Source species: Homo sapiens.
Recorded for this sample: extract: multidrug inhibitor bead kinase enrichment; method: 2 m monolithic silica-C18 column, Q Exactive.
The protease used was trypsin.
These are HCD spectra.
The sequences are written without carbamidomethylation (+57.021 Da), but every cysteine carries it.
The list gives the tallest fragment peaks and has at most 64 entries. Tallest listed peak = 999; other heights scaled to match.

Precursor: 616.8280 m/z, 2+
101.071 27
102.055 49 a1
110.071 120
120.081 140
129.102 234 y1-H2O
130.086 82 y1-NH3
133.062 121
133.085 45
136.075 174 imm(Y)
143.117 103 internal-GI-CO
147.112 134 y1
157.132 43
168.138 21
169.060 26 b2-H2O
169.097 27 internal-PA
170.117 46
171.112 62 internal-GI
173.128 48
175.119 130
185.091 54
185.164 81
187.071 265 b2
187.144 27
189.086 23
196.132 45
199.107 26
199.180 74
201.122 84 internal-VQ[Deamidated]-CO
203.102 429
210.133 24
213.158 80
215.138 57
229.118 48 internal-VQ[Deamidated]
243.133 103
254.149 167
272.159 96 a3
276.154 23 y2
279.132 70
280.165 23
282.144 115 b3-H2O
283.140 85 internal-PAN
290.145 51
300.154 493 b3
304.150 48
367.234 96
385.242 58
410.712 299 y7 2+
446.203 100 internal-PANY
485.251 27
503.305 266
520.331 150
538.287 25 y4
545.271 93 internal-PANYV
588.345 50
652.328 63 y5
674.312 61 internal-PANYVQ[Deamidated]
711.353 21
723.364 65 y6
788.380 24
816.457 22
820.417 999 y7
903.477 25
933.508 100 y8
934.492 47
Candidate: EGIIPANYVQ[Deamidated]K
Match probability: 0.99
Monoisotopic mass: 1231.6449 Da | Precursor mass error: -2.8 ppm | Share of listed intensity explained: 57% | Bonds covered: 8 of 10 | From protein: Tyrosine-protein kinase CSK (CSK, P41240) | Organism: Homo sapiens | Observed mass: 1231.641 Da | Order not fixed by the main ion series: E1-G2, Y8-V9